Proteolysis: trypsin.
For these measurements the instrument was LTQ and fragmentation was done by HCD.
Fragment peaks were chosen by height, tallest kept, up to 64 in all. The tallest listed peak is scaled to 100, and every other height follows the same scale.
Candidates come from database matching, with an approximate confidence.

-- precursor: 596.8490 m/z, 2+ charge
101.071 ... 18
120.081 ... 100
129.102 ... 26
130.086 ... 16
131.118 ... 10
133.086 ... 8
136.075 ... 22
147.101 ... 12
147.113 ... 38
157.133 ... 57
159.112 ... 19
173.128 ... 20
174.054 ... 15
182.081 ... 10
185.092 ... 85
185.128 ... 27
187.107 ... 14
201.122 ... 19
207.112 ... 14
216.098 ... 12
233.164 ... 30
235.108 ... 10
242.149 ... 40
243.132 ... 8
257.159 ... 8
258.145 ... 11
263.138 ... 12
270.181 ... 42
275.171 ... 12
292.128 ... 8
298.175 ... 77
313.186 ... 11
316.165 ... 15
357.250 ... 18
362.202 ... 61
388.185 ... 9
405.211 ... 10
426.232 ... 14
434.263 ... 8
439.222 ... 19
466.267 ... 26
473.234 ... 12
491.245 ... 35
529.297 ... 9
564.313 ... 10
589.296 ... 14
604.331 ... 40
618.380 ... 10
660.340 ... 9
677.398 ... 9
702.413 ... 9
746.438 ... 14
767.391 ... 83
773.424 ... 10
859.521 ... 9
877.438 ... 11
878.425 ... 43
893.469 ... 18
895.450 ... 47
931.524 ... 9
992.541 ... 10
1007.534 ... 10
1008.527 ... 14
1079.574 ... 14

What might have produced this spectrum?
{"VSFLQLAVTSK": "almost certain"}

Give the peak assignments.
101.071 Imm-Q, 120.081 Imm-F, 129.102 y_1-H2O, 130.086 y_1-NH3, 147.113 y_1, 159.112 a_2, 187.107 b_2, 316.165 b_3-H2O, 434.263 y_4, 618.380 y_6, 746.438 y_7, 859.521 y_8

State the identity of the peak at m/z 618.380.
The peak at m/z 618.380 belongs to y_6, i.e. the last 6 residues (LAVTSK), charge 1+.

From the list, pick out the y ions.
y1, y4, y6, y7 and y8.